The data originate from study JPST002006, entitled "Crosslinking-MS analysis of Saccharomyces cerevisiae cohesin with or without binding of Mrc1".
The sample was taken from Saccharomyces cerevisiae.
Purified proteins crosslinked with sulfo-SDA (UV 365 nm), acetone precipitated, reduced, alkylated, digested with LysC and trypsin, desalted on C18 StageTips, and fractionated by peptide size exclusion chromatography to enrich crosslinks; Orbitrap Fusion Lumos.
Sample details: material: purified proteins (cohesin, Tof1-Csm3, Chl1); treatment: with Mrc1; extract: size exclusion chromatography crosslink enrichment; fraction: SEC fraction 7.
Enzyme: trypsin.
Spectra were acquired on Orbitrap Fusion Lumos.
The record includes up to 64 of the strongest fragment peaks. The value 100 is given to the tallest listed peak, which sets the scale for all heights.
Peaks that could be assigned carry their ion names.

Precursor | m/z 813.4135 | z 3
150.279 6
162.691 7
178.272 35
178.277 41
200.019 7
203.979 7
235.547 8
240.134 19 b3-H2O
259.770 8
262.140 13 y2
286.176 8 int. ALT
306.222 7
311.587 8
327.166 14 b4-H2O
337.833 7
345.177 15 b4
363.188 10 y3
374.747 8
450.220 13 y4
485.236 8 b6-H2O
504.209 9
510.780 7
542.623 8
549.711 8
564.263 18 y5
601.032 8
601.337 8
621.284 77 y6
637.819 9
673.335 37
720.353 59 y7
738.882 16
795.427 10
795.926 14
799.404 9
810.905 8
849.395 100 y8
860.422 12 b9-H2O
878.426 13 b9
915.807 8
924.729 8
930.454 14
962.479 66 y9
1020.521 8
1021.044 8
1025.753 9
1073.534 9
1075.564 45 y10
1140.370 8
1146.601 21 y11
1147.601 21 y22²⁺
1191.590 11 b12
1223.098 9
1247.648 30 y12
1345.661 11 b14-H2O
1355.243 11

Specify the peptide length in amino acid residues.
Residue count: 24.

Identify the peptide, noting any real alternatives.
1. GSISASEFVEALTALLEVGNSTDK, probability 0.99

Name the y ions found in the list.
y2, y3, y4, y5, y6, y7, y8, y9, y10, y11, y12 and y22.

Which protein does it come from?
Cell division control protein 45 (CDC45, Q08032), residues 417 to 440.